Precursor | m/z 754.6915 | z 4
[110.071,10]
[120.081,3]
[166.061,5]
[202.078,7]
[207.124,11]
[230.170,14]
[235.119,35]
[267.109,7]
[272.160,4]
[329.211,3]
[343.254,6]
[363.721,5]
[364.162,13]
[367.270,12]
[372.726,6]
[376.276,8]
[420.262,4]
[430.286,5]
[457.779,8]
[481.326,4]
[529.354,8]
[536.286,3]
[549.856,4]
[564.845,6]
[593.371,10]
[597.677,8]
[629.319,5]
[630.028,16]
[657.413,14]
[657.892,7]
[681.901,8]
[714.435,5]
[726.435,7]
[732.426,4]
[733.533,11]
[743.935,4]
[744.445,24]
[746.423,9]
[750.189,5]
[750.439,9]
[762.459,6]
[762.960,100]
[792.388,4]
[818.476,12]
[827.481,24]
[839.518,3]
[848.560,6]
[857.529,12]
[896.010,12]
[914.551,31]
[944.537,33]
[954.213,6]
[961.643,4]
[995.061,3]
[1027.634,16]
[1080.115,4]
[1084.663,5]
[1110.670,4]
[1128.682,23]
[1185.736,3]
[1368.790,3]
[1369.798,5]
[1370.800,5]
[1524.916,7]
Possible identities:
* (tmt)-ISVQSIGLTPHEPLESHIDK(tmt)K(tmt) 0.99
Modified residues: a TMT 6/10/11-plex tag on the N-terminus, a TMT 6/10/11-plex tag on K20 and a TMT 6/10/11-plex tag on K21; Share of listed intensity explained: 85%; Cleavages seen: 20 of 20; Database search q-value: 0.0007; From protein: Ribosome-associated translation inhibitor RaiA (EU348_02205, A0A411DI38); Residues the ladder does not order: none
Peak labels:
immonium H	110.07
int. PH-CO	207.12
intact tag	230.17
int. PH	235.12
int. HE	267.11
int. GLT	272.16
b1+	343.25
int. PHE	364.16
y2++	367.27
y1+	376.28
b2+	430.29
y4++	481.33
b3+	529.35
y5++	549.86
y6++	593.37
y11+++	597.68
y12+++	630.03
b4+	657.41
y7++	657.89
b11++	681.90
y8++	714.44
b5-H2O+	726.44
y2+	733.53
b5+	744.45
b12++	746.42
prec-H2O++++	750.19
prec-NH3++++	750.44
y9++	762.96
y10-H2O++	818.48
y10++	827.48
b6-H2O+	839.52
y3+	848.56
b6+	857.53
y11++	896.01
b7+	914.55
y12++	944.54
y4+	961.64
y13++	995.06
b8+	1027.63
y15++	1080.12
b9-H2O+	1110.67
b9+	1128.68
y6+	1185.74
y9+	1524.92

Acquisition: Species sampled: Chryseobacterium sp. P567. Conditions of this sample: strain: WX1; material: cells; time: 24 h; medium: doxycycline degradation medium. Cleavage enzyme: trypsin. Instrument: Orbitrap Exploris 480 (fragmentation by HCD).